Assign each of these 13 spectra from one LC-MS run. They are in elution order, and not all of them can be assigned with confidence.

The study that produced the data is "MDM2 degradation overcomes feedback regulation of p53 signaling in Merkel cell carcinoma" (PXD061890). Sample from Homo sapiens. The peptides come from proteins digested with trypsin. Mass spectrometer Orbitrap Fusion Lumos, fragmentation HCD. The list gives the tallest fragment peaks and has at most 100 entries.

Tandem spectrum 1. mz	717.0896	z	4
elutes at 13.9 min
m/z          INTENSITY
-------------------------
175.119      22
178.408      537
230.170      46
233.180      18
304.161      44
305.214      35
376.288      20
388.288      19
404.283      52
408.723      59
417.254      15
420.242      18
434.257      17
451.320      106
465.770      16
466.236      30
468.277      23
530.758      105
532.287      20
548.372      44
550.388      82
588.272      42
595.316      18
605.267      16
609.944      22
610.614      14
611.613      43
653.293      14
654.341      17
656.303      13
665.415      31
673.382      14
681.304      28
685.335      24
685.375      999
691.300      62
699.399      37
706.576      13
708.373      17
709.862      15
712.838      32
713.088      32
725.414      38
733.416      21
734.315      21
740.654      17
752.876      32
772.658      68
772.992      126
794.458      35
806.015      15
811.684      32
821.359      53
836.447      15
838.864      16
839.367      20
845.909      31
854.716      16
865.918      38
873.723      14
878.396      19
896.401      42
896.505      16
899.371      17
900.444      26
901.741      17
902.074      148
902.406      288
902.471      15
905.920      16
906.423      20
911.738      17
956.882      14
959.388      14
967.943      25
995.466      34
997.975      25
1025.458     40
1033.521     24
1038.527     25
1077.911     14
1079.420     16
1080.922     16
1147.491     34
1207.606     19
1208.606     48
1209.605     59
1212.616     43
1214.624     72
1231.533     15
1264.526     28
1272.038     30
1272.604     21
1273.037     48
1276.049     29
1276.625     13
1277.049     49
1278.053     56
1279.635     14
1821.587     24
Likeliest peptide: [TMTpro]-VGGGGTAGGDRWEGEDEDEDVK[TMTpro] with a sodium ion in place of a proton (+21.982 Da) (unlocalised), fairly high
Taxon: Homo sapiens; Observed mass: 2864.329 Da
Peak assignments: tag ion 305.214, a1 376.288, b1 404.283, y4(2+) 408.723, y1 451.320, y5(2+) 466.236, y6(2+) 530.758, y2 550.388, y7(2+) 588.272, b11(2+) 595.316, y12(3+) 611.613, y3 665.415, y9(2+) 681.304, precursor-NH3(4+) 712.838, precursor-NH3(4+) M+1 713.088, b6 733.416, b13(2+) 752.876, y21(3+) 821.359, y11(2+) 838.864, y11(2+) M+1 839.367, b15(2+) 845.909, b17(2+) 967.943, b18(2+) 1025.458, b10 1033.521, y21(2+) 1231.533

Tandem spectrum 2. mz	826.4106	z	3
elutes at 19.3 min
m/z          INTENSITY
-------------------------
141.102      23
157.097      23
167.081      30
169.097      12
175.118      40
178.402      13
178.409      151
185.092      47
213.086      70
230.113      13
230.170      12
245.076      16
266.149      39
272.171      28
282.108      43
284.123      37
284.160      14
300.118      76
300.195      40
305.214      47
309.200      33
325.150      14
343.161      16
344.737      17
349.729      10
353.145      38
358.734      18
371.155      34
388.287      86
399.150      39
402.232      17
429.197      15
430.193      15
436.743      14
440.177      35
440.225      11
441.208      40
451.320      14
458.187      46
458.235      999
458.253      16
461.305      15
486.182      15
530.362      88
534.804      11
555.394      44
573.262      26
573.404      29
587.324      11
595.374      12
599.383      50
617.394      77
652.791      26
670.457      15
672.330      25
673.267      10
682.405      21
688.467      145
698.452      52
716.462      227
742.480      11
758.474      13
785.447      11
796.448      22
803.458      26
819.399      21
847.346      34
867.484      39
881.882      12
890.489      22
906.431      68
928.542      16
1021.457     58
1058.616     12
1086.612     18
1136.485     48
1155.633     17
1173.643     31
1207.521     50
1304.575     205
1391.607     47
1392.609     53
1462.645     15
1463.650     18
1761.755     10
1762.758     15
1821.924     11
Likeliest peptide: K[TMTpro]PSVPDSASPADDSFVDPGER, fairly high
Formula: C100[13C]7H166N26[15N]2O39; Precursor error: +2.3 ppm; Bond coverage: 16 of 20; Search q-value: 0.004; Taxon: Homo sapiens; Observed mass: 2476.210 Da; Stretches of unproven order: K1-P2, P5-D6, P18-E20
Peak assignments: internal PA-CO 141.102, internal PS-CO 157.097, internal PS-H2O 167.081, internal PA 169.097, y1 175.118, internal PS 185.092, internal PD 213.086, internal PSV-H2O 266.149, internal PDS-H2O 282.108, internal PAD 284.123, internal PSV 284.160, internal PDS 300.118, b3-H2O(2+) 300.195, tag ion 305.214, b3(2+) 309.200, internal SASP 343.161, b4-H2O(2+) 349.729, b4(2+) 358.734, internal PDSA 371.155, internal PADD 399.150, y4-H2O 440.225, y4-NH3 441.208, internal PDSAS 458.187, y4 458.235, internal PADDS 486.182, b2 530.362, b8-H2O(2+) 534.804, y5 573.262, b9(2+) 587.324, b3-H2O 599.383, b3 617.394, y12(2+) 652.791, y6 672.330, a4 688.467, b4-H2O 698.452, b4 716.462, y7 819.399, y8 906.431, b6 928.542, y9 1021.457, a8 1058.616, b8 1086.612, y10 1136.485, b9-H2O 1155.633, b9 1173.643, y11 1207.521, y12 1304.575, y13 1391.607, y13 M+1 1392.609, y14 1462.645, y14 M+1 1463.650, y17 1761.755, y17 M+1 1762.758

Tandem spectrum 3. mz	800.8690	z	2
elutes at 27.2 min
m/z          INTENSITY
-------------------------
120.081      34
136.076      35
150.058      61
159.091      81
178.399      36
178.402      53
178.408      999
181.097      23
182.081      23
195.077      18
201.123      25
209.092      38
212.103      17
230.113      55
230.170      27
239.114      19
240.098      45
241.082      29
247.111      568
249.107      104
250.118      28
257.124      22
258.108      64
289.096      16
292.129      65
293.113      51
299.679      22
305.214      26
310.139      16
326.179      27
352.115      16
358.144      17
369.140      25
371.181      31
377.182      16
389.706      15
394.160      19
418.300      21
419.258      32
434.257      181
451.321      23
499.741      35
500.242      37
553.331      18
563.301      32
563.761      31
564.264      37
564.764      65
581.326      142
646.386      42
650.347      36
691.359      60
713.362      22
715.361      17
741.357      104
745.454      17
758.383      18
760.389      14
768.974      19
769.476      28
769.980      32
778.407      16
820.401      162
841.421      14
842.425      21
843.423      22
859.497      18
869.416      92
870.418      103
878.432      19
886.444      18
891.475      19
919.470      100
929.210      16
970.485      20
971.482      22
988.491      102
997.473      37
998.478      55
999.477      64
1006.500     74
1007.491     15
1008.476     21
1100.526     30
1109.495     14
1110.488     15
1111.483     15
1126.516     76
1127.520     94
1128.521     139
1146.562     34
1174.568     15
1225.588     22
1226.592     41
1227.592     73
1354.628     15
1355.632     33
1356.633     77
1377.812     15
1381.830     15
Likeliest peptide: [TMTpro]-EFC[Carbamidomethyl]QQEVEPM, high
Formula: C62[13C]7H106N14[15N]2O23S2; Precursor error: +0.0 ppm; Bond coverage: 9 of 9; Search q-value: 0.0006; Taxon: Homo sapiens; Observed mass: 1599.723 Da; Stretches of unproven order: none
Peak assignments: imm(F) 120.081, y1 150.058, y2 247.111, tag ion 305.214, y3-H2O 358.144, b1 434.257, a2 553.331, b2 581.326, a3 713.362, b3 741.357, a4 841.421, b4 869.416, b4 M+1 870.418, b5 997.473, b6-NH3 1109.495, b6 1126.516, b6 M+1 1127.520, b7 1225.588, b8 1354.628

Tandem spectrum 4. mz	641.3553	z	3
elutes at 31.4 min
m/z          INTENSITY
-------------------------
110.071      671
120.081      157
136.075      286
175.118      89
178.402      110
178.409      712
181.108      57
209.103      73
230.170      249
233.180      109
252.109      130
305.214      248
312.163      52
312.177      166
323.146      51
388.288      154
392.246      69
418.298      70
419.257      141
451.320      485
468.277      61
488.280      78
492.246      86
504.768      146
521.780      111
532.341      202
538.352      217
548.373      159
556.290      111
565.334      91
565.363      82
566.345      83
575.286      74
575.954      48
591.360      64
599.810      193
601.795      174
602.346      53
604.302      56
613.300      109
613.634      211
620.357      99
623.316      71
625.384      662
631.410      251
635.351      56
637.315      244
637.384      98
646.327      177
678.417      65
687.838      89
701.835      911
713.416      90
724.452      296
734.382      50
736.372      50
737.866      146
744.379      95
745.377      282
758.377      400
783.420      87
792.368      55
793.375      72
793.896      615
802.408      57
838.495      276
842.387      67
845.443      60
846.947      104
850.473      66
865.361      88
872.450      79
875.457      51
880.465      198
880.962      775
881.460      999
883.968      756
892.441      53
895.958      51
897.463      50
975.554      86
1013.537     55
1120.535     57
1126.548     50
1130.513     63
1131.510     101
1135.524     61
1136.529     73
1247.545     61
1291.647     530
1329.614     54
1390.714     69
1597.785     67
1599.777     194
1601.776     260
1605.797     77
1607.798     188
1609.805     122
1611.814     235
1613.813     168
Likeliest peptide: [TMTpro]-NLVPGESVYGEK[TMTpro] + a sodium ion in place of a proton (+21.982 Da) (site open), low
Observed mass: 1921.044 Da
Peak assignments: imm(Y) 136.075, tag ion 305.214, b1 419.257, y1 451.320, y6(2+) 504.768, b2 532.341, y2 602.346, b3 631.410, precursor-H2O(3+) 635.351, y9(2+) 646.327, y9 1291.647, y10 1390.714

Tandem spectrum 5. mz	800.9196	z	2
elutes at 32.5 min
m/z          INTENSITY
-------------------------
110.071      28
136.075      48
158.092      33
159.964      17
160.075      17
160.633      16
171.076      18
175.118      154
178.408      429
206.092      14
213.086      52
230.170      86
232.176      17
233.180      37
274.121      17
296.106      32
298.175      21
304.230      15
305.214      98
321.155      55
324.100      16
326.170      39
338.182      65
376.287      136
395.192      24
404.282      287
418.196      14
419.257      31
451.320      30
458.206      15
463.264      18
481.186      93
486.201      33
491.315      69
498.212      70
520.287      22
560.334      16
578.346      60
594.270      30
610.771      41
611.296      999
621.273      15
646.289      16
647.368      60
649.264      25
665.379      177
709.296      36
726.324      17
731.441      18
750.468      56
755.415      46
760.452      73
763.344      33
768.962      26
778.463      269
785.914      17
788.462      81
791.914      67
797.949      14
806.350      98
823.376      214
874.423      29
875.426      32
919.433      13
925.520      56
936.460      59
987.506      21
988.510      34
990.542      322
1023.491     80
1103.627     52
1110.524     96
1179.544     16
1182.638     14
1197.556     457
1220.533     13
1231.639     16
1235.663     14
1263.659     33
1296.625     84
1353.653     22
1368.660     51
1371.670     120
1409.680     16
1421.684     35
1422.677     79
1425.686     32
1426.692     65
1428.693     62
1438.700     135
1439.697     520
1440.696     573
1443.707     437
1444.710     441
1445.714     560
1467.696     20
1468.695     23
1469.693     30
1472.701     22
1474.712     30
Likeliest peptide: [TMTpro]-VSSSLPDIC[Carbamidomethyl]YR, high
Formula: C63[13C]7H114N16[15N]2O22S; Precursor error: -0.3 ppm; Bond coverage: 10 of 10; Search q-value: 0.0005; Taxon: Homo sapiens; Observed mass: 1599.825 Da; Stretches of unproven order: none
Peak assignments: imm(Y) 136.075, y1-NH3 158.092, y1 175.118, internal PD 213.086, internal IC[Carbamidomethyl] 274.121, internal C[Carbamidomethyl]Y-CO 296.106, internal SLP 298.175, tag ion 305.214, y2-NH3 321.155, internal C[Carbamidomethyl]Y 324.100, internal LPD 326.170, y2 338.182, a1 376.287, b1 404.282, y3-NH3 481.186, internal PDIC[Carbamidomethyl] 486.201, b2 491.315, y3 498.212, b3-H2O 560.334, b3 578.346, y4-NH3 594.270, y4 611.296, b4-H2O 647.368, internal PDIC[Carbamidomethyl]Y 649.264, b4 665.379, y5-NH3 709.296, y5 726.324, a5 750.468, b5-H2O 760.452, b5 778.463, precursor-H2O(2+) 791.914, y6-NH3 806.350, y6 823.376, y7-NH3 919.433, y7 936.460, b7 990.542, y8 1023.491, b8 1103.627, y9 1110.524, y10-H2O 1179.544, y10 1197.556, a9 1235.663, b9 1263.659

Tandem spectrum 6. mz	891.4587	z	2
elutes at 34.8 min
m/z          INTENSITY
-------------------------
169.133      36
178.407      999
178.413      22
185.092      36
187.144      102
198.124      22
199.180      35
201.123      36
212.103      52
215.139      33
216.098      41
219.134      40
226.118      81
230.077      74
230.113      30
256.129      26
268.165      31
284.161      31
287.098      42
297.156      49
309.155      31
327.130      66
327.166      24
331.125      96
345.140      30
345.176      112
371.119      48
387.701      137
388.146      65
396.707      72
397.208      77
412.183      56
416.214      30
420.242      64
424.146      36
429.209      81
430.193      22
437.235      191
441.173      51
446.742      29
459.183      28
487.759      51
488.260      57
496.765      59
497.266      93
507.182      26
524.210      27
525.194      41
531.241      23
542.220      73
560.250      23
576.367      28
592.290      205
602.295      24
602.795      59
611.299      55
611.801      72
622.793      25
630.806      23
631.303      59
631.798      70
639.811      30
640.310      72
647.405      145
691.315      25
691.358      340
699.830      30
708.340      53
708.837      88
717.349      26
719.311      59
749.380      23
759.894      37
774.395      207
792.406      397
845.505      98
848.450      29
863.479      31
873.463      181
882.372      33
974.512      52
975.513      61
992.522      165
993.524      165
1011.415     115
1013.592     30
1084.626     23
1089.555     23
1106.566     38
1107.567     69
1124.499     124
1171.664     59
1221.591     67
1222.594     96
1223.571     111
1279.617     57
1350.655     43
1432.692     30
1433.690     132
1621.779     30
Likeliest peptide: [TMTpro]-DGDVTVTNDGATILS, high
Formula: C68[13C]7H125N17[15N]2O30; Precursor error: +0.7 ppm; Bond coverage: 8 of 14; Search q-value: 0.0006; Taxon: Homo sapiens; Observed mass: 1780.903 Da; Stretches of unproven order: G2-D3, V6-T7, G10-I13, L14-S15
Peak assignments: y2-H2O 201.123, internal GAT-H2O 212.103, y2 219.134, internal GAT 230.113, internal NDG 287.098, internal TND 331.125, internal DGAT 345.140, internal TNDG 388.146, internal TVTN 416.214, b1 420.242, internal VTND 430.193, b3 592.290, b4 691.358, b5-H2O 774.395, b5 792.406, b6-H2O 873.463, b7-H2O 974.512, b7-H2O M+1 975.513, b7 992.522, b7 M+1 993.524, b8 1106.566, b9 1221.591, b9 M+1 1222.594, b12-H2O 1432.692

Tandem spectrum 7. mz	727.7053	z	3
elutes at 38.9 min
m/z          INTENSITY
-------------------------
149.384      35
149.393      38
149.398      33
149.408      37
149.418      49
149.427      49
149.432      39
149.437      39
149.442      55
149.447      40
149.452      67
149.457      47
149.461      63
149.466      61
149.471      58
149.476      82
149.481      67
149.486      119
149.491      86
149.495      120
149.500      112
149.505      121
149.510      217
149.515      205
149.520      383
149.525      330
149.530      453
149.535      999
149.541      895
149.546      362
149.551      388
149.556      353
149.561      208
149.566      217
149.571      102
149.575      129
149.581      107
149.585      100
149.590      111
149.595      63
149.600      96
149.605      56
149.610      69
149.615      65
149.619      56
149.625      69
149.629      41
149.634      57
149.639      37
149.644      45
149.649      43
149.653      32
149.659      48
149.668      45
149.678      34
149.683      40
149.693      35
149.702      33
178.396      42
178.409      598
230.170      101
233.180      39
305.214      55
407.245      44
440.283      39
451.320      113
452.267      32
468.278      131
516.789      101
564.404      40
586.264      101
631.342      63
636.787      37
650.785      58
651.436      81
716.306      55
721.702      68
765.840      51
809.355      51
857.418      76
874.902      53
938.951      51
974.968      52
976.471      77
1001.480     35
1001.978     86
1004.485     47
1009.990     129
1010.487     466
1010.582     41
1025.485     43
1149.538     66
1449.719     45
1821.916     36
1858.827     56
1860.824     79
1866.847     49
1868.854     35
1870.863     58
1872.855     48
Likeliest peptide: [TMTpro]-YYTSASGDEMVSLK[TMTpro], carrying a sodium ion in place of a proton (+21.982 Da) at an undetermined site, low
Observed mass: 2180.094 Da
Peak assignments: tag ion 305.214, a1 440.283, y1 451.320, b1 468.278, y6(2+) 516.789, y2 564.404, b2 631.342, y3 651.436, precursor-H2O(3+) 721.702, y13(2+) 857.418, b8 1149.538, y11 1449.719

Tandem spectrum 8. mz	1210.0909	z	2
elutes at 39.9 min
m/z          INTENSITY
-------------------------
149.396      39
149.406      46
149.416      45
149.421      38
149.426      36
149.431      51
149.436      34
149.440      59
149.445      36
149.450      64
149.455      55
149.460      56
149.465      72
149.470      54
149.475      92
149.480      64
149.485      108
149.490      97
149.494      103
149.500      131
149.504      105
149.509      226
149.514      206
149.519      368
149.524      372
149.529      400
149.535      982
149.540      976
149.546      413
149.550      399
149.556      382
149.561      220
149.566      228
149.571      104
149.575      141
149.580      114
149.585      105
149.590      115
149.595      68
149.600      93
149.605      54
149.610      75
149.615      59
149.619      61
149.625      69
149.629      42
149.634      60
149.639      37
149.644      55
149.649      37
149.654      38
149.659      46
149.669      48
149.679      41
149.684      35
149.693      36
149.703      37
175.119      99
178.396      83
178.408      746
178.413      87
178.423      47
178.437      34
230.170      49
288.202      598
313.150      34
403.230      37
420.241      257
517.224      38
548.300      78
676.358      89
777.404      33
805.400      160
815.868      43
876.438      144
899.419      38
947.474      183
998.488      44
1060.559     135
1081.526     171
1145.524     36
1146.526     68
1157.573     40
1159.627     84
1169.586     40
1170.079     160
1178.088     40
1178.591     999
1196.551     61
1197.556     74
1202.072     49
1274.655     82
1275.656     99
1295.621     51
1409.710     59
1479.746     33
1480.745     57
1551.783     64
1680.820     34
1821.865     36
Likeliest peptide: [TMTpro]-DQQEAALVDM[Oxidation]VND[Dehydrated]GVEDLR, low; [TMTpro]-DQQEAALVDM[Oxidation]VNDGVE[Dehydrated]DLR, very low
These differ only in where the modification sits.
Taxon: Homo sapiens; Observed mass: 2418.167 Da
Peak assignments (first sequence): y1 175.119, y2 288.202, y3 403.230, b1 420.241, b2 548.300, b3 676.358, a4 777.404, b4 805.400, b5 876.438, y8 899.419, b6 947.474, y9 998.488, b7 1060.559, y10-CH4SO 1081.526, y10 1145.524, b8 1159.627, precursor-CH4SO(2+) 1178.088, y11-CH4SO 1196.551, y11-CH4SO M+1 1197.556, b9 1274.655, b9 M+1 1275.656, y12-CH4SO 1295.621, y14-CH4SO 1479.746, y14-CH4SO M+1 1480.745

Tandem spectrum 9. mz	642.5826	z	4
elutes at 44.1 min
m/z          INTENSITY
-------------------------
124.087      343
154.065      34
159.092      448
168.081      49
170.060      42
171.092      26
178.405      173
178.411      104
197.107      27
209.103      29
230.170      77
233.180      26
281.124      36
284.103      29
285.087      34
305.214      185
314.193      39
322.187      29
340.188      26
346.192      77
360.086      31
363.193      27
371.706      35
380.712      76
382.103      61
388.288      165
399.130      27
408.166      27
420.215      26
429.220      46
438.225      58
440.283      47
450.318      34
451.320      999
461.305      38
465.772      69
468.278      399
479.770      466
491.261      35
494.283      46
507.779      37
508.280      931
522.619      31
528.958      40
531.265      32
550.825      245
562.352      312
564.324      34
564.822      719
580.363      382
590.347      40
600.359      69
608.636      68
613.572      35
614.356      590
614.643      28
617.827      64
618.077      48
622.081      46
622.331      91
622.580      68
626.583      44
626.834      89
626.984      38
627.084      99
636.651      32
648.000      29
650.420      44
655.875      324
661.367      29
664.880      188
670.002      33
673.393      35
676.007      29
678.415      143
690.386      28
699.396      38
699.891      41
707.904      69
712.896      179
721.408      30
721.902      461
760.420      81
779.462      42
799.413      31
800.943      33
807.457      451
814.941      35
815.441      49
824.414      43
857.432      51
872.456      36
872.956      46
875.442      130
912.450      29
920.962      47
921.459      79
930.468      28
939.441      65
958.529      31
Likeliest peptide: [TMTpro]-YPIEHGIITNWDD[Dehydrated]M[Oxidation]EK[TMTpro], fairly high
Formula: C104[13C]14H177N23[15N]4O34S; Precursor error: -0.4 ppm; Bond coverage: 11 of 15; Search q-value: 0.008; Observed mass: 2566.301 Da; Stretches of unproven order: P2-I3, H5-I8
Peak assignments: imm(W) 159.092, tag ion 305.214, internal PIE 340.188, internal DD[Dehydrated]M[Oxidation] 360.086, internal WDD[Dehydrated] 399.130, a1 440.283, y1 451.320, b1 468.278, y2-H2O 562.352, y2 580.363, b8(2+) 614.356, precursor-CH4SO(4+) 626.583, precursor-CH4SO(4+) M+1 626.834, precursor-CH4SO(4+) M+2 627.084, a3 650.420, b9-H2O(2+) 655.875, b9(2+) 664.880, b3 678.415, b10-H2O(2+) 712.896, b10(2+) 721.902, y4-CH4SO 760.420, a4 779.462, b4 807.457, b11(2+) 814.941, b11(2+) M+1 815.441, y4 824.414, b12(2+) 872.456, b12(2+) M+1 872.956, y5-CH4SO 875.442, b13-NH3(2+) 912.450, b13(2+) 920.962, b13(2+) M+1 921.459, y5 939.441

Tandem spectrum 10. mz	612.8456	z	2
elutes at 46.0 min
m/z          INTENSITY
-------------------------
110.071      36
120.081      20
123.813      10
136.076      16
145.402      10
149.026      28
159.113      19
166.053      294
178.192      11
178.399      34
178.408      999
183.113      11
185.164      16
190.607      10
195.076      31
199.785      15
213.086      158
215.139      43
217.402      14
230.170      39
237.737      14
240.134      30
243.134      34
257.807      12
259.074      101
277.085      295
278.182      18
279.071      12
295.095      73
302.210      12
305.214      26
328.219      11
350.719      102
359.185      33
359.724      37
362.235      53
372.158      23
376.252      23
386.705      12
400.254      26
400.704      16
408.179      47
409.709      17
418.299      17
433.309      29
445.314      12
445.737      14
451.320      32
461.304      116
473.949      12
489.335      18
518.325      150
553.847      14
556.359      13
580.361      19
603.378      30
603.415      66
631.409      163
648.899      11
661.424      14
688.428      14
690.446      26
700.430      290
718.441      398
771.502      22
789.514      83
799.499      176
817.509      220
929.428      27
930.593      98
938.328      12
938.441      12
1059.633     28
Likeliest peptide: [TMTpro]-GVGISVLEM[Oxidation], high
Formula: C47[13C]7H94N10[15N]2O17S; Precursor error: +0.8 ppm; Bond coverage: 8 of 8; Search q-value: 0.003; Taxon: Homo sapiens; Observed mass: 1223.677 Da; Stretches of unproven order: none
Peak assignments: y1 166.053, internal LE-CO 215.139, internal LE 243.134, y2-H2O 277.085, y2 295.095, tag ion 305.214, b1 362.235, y3 408.179, a2 433.309, b2 461.304, b3 518.325, a4 603.415, b4 631.409, a5 690.446, b5-H2O 700.430, b5 718.441, a6 789.514, b6-H2O 799.499, b6 817.509, b7 930.593, b8 1059.633

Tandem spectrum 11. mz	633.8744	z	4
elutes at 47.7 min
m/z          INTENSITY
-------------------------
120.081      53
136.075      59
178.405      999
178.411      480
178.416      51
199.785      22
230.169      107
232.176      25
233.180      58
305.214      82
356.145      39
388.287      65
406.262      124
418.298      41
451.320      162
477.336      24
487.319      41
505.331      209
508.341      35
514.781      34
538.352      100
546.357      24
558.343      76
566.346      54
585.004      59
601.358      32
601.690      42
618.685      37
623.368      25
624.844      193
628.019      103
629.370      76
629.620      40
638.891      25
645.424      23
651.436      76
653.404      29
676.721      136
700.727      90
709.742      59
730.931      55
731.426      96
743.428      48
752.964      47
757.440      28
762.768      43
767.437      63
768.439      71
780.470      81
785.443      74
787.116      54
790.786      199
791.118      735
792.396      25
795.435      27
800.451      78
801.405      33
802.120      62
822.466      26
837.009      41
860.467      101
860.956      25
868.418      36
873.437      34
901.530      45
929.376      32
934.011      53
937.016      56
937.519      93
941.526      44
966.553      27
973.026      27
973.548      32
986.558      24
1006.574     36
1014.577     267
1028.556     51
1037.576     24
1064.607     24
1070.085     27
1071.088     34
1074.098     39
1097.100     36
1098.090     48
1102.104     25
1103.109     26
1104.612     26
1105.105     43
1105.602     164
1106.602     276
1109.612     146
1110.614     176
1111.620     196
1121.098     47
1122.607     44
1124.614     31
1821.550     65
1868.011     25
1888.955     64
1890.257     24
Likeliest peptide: [TMTpro]-TVPEELVK[TMTpro]PEELSK[TMTpro] and a sodium ion in place of a proton (+21.982 Da), position not fixed by the fragments, fairly high
Taxon: Homo sapiens; Observed mass: 2531.468 Da
Peak assignments: tag ion 305.214, internal PEE 356.145, b1 406.262, y1 451.320, a2 477.336, b2-H2O 487.319, b2 505.331, y6(2+) 514.781, y2 538.352, y9(3+) 558.343, y10(3+) 601.358, y10(3+) M+1 601.690, precursor-H2O(4+) 629.370, precursor-NH3(4+) 629.620, y3 651.436, y12(3+) 676.721, y13(3+) 709.742, y7(2+) 730.931, b4 731.426, b8(2+) 752.964, y9(2+) 837.009, b5 860.467, y10(2+) 901.530, b11(2+) 941.526, b6 973.548, y12(2+) 1014.577, y6 1028.556

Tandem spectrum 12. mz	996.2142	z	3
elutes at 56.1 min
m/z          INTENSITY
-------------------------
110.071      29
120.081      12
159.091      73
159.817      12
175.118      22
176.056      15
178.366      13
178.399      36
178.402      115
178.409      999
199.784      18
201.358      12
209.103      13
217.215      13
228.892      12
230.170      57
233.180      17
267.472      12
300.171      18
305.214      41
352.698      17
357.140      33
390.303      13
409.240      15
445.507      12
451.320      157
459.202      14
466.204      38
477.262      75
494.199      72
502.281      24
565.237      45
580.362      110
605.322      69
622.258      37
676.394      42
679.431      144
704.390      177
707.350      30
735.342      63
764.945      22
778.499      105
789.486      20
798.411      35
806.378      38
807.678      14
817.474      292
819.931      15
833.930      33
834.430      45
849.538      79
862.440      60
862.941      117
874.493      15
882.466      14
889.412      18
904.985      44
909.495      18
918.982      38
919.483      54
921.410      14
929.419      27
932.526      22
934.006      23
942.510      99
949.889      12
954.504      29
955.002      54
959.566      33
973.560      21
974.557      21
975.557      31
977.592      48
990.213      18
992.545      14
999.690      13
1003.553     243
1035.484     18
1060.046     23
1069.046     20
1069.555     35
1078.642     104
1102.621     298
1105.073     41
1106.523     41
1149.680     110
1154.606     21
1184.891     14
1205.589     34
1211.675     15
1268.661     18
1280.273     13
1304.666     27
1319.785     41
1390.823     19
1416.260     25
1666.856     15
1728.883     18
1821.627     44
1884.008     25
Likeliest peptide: [TMTpro]-GDQVLWVPGSDHAGIATQAVVEK[TMTpro] with an M+1 precursor, high
Formula: C121[13C]14H215N31[15N]4O40; Bond coverage: 17 of 22; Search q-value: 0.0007; Taxon: Homo sapiens; Observed mass: 2985.621 Da (M+1 peak); Stretches of unproven order: G1-D2, P8-H12
Peak assignments: imm(H) 110.071, imm(W) 159.091, internal HA 209.103, internal LW 300.171, tag ion 305.214, internal PGSD 357.140, y1 451.320, b2 477.262, internal PGSDH 494.199, internal PGSDHA 565.237, y2 580.362, b3 605.322, a4 676.394, y3 679.431, b4 704.390, y4 778.499, b12(2+) 798.411, b5 817.474, b13(2+) 833.930, b13(2+) M+1 834.430, y5 849.538, b14(2+) 862.440, b14(2+) M+1 862.941, b15(2+) 918.982, b15(2+) M+1 919.483, y16-NH3(2+) 934.006, y16(2+) 942.510, b16(2+) 954.504, b16(2+) M+1 955.002, a6 975.557, y6 977.592, precursor-NH3(3+) 990.213, b6 1003.553, b18-H2O(2+) 1060.046, b18(2+) 1069.046, b18(2+) M+1 1069.555, y7 1078.642, b7 1102.621, y8 1149.680, y10 1319.785, y11 1390.823, b13 1666.856, y16 1884.008

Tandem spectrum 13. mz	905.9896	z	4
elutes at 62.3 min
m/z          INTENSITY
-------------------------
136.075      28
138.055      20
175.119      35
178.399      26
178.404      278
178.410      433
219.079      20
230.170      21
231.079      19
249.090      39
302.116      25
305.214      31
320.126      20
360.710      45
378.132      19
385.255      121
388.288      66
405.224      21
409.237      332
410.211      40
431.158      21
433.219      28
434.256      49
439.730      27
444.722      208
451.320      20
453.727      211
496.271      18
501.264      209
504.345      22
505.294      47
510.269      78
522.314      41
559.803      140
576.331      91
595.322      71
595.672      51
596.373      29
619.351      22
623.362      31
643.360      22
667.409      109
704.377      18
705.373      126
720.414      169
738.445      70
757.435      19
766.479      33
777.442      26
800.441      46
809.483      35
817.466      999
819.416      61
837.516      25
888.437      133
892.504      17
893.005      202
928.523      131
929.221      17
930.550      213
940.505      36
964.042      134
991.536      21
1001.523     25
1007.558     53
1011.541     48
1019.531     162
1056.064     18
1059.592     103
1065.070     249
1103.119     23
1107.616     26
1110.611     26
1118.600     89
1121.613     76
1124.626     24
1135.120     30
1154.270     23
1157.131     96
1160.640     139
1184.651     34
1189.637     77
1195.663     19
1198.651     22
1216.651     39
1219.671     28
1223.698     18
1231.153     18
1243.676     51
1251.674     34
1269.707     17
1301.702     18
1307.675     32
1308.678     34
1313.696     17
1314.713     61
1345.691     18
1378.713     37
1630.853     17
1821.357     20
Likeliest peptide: [TMTpro]-EAAENSLVAYK[TMTpro]AASDIAM[Oxidation]TELPPTHPIR with an M+1 precursor, high
Formula: C147[13C]14H261N37[15N]4O50S; Bond coverage: 24 of 27; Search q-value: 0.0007; Taxon: Homo sapiens; Observed mass: 3619.929 Da (M+1 peak); Stretches of unproven order: S6-L7, Y10-K11, P26-I27
Peak assignments: imm(Y) 136.075, y1 175.119, internal AM[Oxidation] 219.079, internal M[Oxidation]T-H2O 231.079, internal M[Oxidation]T 249.090, internal AM[Oxidation]T-H2O 302.116, tag ion 305.214, internal AM[Oxidation]T 320.126, y6(2+) 360.710, internal M[Oxidation]TE 378.132, y3 385.255, y7(2+) 409.237, internal PPTH 433.219, b1 434.256, internal K[TMTpro]A 504.345, b2 505.294, y4 522.314, b3 576.331, internal YK[TMTpro] 596.373, y5 623.362, internal PPTHPI 643.360, internal AYK[TMTpro] 667.409, b4 705.373, y6 720.414, internal AYK[TMTpro]A 738.445, internal VAYK[TMTpro] 766.479, y7-NH3 800.441, y7 817.466, b5 819.416, b6-H2O 888.437, b11(2+) 893.005, b12(2+) 928.523, y8 930.550, b13(2+) 964.042, a7 991.536, b7-H2O 1001.523, b14(2+) 1007.558, b7 1019.531, b15-H2O(2+) 1056.064, y9 1059.592, b15(2+) 1065.070, b8 1118.600, b16(2+) 1121.613, b17(2+) 1157.131, y10 1160.640, b9 1189.637, y20-CH4SO(2+) 1219.671, y11-CH4SO 1243.676, y20(2+) 1251.674, y11 1307.675, y11 M+1 1308.678, y12-CH4SO 1314.713, b20(2+) 1345.691, y12 1378.713